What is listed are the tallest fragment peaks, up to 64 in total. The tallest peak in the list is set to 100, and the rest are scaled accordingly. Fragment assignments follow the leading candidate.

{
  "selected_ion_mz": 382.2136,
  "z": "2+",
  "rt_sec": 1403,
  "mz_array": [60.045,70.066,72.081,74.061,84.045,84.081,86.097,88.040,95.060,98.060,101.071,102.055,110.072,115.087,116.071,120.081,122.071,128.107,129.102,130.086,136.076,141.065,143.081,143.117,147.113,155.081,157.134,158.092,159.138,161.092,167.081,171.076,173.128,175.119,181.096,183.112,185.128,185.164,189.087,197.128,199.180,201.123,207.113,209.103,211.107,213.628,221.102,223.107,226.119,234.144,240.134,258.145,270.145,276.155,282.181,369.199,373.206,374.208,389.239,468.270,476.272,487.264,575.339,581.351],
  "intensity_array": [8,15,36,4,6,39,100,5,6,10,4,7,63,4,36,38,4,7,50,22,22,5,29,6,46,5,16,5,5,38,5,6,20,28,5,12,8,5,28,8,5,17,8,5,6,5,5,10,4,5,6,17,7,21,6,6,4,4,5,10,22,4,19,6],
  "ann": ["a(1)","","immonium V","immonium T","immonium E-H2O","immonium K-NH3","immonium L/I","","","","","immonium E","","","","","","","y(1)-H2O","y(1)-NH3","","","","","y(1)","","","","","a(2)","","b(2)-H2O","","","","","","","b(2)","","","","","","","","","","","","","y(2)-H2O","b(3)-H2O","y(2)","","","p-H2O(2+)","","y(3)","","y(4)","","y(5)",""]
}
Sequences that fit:
1. STVSIEK: 98%
Calculated monoisotopic mass: 762.4123 Da
Mass error: +0.4 ppm
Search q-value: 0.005
Protein match: Protein FAM185A (Fam185a, Q7TPD2)
Position in protein: 204-210
Species: Mus musculus
Precursor neutral mass: 762.413 Da
Order not shown by the fragments: S1-T2

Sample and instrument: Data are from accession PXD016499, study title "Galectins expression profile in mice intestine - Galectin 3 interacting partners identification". Sample from Mus musculus. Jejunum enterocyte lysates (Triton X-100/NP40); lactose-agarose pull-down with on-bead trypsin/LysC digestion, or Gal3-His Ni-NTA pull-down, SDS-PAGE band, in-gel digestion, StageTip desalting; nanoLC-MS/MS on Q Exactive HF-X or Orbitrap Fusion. The proteins were cleaved with trypsin. Fragmentation was carried out by HCD.